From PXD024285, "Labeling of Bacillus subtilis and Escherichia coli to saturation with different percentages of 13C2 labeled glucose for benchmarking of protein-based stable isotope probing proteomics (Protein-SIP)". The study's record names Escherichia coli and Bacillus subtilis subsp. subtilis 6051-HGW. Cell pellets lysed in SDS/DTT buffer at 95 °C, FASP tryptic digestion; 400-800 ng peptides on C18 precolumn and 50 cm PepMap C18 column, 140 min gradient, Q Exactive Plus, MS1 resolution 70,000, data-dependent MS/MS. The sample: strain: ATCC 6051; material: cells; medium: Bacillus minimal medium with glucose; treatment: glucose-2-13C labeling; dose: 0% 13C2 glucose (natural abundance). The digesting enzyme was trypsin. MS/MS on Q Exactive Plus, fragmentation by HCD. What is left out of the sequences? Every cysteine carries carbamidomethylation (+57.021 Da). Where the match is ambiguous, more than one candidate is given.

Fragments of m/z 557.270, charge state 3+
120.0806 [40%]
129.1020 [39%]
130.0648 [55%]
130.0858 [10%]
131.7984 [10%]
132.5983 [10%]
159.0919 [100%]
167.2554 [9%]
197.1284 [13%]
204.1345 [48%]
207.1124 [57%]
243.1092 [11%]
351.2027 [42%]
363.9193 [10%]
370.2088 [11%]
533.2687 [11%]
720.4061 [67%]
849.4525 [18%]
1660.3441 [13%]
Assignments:
120.0806 immonium F
129.1020 y1-H2O
130.0858 y1-NH3
159.0919 immonium W
204.1345 y2
207.1124 a2
243.1092 internal NQ
351.2027 y3
370.2088 internal GIQA
533.2687 y5-NH3
720.4061 y7
849.4525 y8
Proposed peptide: SFNQSAWEGIQAFGK 90%
Calculated mass: 1668.7896 Da; Matched intensity: 79%; Protein's organism: Bacillus subtilis; Measured neutral mass: 1668.788 Da